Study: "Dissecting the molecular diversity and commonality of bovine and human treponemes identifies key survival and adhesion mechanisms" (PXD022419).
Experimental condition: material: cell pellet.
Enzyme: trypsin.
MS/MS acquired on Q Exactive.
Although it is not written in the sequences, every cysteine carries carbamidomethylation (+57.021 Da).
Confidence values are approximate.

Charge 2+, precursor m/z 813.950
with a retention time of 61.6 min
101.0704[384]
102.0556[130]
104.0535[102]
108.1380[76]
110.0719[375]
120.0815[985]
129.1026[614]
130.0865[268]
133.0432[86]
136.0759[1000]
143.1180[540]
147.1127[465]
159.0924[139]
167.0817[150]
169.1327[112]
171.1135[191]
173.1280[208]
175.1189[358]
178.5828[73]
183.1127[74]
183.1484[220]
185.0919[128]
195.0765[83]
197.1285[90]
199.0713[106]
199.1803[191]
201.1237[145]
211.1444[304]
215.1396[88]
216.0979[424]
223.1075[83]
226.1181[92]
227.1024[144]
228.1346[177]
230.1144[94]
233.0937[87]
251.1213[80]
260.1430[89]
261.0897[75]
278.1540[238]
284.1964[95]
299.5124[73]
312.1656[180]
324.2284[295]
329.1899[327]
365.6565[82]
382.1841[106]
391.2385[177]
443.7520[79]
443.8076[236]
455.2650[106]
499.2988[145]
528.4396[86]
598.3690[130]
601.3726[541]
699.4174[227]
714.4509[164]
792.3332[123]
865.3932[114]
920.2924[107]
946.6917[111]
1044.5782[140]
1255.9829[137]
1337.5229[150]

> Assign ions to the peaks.
y1+ 147.11
y2+ 278.15
y3+ 391.24
y5+ 601.37
y6+ 714.45
y10+ 1044.58
b2+ 171.11
b3+ 284.20
b5+ 455.27
y1-H2O+ 129.10
y1-NH3+ 130.09
y2-H2O+ 260.14
a2+ 143.12
internal GSA 216.10
imm Q 101.07
imm M 104.05

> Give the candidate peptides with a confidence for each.
GLINGQGSADLPLIMK
How sure: 0.99
Probable co-eluting peptide: ILPFHVDEYGDEPEVTVAVPGR (3+, m/z 813.75): y1+ 175.12, b3+ 324.23, y5+ 499.30, y6+ 598.37, y7+ 699.42